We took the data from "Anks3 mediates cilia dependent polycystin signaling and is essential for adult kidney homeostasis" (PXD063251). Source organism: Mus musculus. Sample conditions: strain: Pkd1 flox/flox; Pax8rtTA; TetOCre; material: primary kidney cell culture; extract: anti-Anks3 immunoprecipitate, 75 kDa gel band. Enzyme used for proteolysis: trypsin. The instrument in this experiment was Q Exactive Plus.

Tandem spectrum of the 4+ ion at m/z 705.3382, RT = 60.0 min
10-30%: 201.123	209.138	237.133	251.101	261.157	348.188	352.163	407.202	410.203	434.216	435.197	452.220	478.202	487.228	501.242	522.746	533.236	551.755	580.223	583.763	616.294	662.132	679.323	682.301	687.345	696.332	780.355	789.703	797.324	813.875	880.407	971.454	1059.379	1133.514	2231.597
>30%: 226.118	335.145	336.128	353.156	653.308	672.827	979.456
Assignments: int IS = 201.123 | int HV-CO = 209.138 | int PQ = 226.118 | int HV = 237.133 | y2 = 261.157 | b3-H2O = 335.145 | b3-NH3 = 336.128 | y3 = 348.188 | b3 = 353.156 | int PSPQ = 410.203 | b4-H2O = 434.216 | b4-NH3 = 435.197 | b4 = 452.220 | y8++ = 487.228 | y9++ = 522.746 | y18+++ = 653.308 | y22+++ = 789.703 | y15++ = 813.875 | y18++ = 979.456
Suggested sequence: QSHVPSPQPPHPGEIADAHNSC[Propionamide]ISNK
Certainty: very low, 35%
Neutral mass: 2817.324 Da